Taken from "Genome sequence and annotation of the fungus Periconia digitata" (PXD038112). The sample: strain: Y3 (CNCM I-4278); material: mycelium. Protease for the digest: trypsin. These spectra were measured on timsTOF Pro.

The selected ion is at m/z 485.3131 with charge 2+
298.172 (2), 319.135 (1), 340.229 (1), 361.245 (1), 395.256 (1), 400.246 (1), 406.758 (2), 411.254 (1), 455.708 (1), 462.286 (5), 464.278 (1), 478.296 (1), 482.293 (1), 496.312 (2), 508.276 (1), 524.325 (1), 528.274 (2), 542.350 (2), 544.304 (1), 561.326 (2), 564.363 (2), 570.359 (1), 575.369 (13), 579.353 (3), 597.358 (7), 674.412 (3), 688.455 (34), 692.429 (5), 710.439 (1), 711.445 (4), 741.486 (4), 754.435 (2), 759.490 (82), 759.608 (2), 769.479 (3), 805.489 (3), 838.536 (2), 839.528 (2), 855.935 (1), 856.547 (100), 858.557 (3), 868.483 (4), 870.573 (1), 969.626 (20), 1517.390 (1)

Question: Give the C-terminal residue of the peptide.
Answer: Lysine, i.e. K.

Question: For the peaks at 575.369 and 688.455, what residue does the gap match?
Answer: It works out to 113.086, which fits leucine or isoleucine (L/I) (residue mass 113.084).

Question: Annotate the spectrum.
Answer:
| m/z | ion |
|---|---|
| 856.55 | y8+ |
| 759.49 | y7+ |
| 688.46 | y6+ |
| 969.63 | parent+ |
| 575.37 | y5+ |
| 597.36 | int PALLTT |
| 462.29 | y4+ |
| 692.43 | b7-H2O+ |
| 741.49 | y7-H2O+ |
| 496.31 | int PALLT |
| 839.53 | y8-NH3+ |
| 838.54 | y8-H2O+ |
| 361.25 | y3+ |
| 710.44 | b7+ |
| 395.26 | b4+ |

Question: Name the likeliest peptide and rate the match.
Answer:
- LPALLTTLK | almost certain, 99%

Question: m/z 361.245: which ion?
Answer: Peak m/z 361.245 -> y3+: the last 3 residues (TLK), charge 1+.

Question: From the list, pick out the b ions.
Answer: b4 and b7.

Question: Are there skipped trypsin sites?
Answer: Missed sites: 0.